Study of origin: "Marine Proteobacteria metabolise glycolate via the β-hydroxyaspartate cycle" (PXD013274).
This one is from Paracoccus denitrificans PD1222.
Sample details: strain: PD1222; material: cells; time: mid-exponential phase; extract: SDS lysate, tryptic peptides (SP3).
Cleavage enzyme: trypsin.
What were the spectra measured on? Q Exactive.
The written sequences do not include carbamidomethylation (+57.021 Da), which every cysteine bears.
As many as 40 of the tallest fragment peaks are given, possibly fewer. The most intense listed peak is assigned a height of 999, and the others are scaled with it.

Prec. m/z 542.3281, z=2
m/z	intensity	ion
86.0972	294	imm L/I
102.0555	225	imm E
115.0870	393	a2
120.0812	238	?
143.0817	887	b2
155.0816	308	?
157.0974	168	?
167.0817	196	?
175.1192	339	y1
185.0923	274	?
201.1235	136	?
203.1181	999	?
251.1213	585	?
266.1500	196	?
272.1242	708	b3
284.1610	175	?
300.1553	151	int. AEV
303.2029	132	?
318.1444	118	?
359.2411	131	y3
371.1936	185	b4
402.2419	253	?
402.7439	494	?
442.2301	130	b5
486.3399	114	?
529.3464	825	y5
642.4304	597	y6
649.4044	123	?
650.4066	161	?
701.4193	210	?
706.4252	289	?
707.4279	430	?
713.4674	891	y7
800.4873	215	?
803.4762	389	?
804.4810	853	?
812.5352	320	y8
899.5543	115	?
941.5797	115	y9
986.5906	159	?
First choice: AAEVALGLALR
Est. probability: 0.99
Monoisotopic mass: 1082.6448 Da
Mass error: -2.9 ppm
Matched intensity: 46%
Cleavages seen: 7 of 10
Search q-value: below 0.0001
From protein: Probable cytosol aminopeptidase (pepA, A1B0H0)
Protein positions: 117-127
Observed mass: 1082.642 Da